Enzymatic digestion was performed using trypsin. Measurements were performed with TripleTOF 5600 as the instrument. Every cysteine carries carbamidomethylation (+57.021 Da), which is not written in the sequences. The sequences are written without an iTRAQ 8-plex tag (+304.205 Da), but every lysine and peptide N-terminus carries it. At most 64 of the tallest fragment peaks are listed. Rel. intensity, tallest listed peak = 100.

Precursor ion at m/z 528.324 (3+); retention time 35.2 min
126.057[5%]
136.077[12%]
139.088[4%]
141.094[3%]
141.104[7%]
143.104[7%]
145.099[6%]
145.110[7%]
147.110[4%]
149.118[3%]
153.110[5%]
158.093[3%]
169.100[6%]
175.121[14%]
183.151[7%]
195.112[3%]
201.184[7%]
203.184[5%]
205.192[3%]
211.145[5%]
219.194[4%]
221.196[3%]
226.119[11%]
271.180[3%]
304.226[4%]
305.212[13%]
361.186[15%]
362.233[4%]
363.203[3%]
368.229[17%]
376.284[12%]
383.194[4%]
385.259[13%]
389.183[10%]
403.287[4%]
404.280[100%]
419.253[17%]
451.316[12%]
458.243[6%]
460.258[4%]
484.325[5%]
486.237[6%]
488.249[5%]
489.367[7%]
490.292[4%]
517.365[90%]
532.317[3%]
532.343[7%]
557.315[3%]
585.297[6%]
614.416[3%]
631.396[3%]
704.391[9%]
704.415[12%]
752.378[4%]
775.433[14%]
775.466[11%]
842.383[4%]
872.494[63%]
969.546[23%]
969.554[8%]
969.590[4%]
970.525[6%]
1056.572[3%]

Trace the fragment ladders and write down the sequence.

Precursor neutral mass is 1581.950 Da (m/z 528.324, charge state 3+).

y series from the C-terminal end, starting value H2O + H+ (19.018):
y1 175.121: +156.103 = R
y3 385.259: +210.138 = a gap that fits L/I + P (order open)
y4 484.325: +99.066 = V
y6 704.415: +220.090 = a gap that fits G + Y (order open)
y7 775.433: +71.018 = A
y8 872.494: +97.061 = P
y9 969.554: +97.060 = P
From the end of the y ladder to the whole peptide (MH+): 613.40 = unidentified residues

The b series is read from the N-terminus and starts from a proton (1.007):
b1 404.280: +403.273 = V with the terminal +304.21
b2 517.365: +113.085 = L/I
b3 614.416: +97.051 = P

Putting the steps together: VLPPPA<220.090>V<210.138>R. This is not a full sequence. L stands for leucine or isoleucine, which have the same mass.

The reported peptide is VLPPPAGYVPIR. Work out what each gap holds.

The gap of 220.090 is GY, calculated 220.085.
The gap of 210.138 is PI, calculated 210.137.
The whole peptide comes to 1581.955 Da, against 1581.950 measured.

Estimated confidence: 99%
What each peak is: 404.28: b1, 517.37: b2, 872.49: y8, 368.23: y3-NH3, 175.12: y1, 775.43: y7, 385.26: y3, 305.21: cleaved tag, 704.42: y6, 376.28: a1, 136.08: imm. Y, 226.12: int(PAG), 389.18: int(PAGY), 969.55: y9, 489.37: a2, 183.15: int(LP-CO), 486.24: int(PPAGY), 211.15: int(LP), 488.25: int(PAGYV), 484.33: y4, 195.11: int(PP), 614.42: b3, 271.18: y2-NH3, 158.09: y1-NH3, 363.20: int(PPPA)